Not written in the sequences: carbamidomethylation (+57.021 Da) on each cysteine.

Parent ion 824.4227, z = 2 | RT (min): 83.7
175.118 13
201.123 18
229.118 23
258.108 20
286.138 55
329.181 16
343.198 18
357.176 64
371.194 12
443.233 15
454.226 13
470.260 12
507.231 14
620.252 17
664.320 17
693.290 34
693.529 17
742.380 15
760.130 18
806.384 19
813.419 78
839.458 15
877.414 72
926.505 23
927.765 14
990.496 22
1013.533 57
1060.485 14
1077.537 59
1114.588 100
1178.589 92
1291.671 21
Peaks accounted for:
mz,ion
175.118,y1
507.231,y4
693.290,y6
806.384,y7
877.414,y8
990.496,y9
1077.537,y10
1178.589,y11
1291.671,y12
229.118,b2
286.138,b3
357.176,b4
470.260,b5
443.233,y4-CH4SO
742.380,y7-CH4SO
813.419,y8-CH4SO
926.505,y9-CH4SO
1013.533,y10-CH4SO
1114.588,y11-CH4SO
201.123,a2
329.181,a4
258.108,int(EGA)
343.198,int(GAIT)
371.194,int(EGAI)
Likeliest peptide: VEGAITSIALADM[Oxidation]NAR
P(correct): 99%
Modified residues: oxidation on M13; Formula: C68H118N20O25S; Calculated monoisotopic mass: 1646.8298 Da; Error: +0.7 ppm; Intensity explained: 87%; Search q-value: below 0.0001

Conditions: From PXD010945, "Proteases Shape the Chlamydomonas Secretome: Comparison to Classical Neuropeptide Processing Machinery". The sample was taken from Chlamydomonas reinhardtii. Conditions of this sample: material: soluble secretome of mating gametes; extract: SDS-PAGE gel slice, tryptic digest. The protease here was trypsin. Instrument of acquisition: Orbitrap Fusion.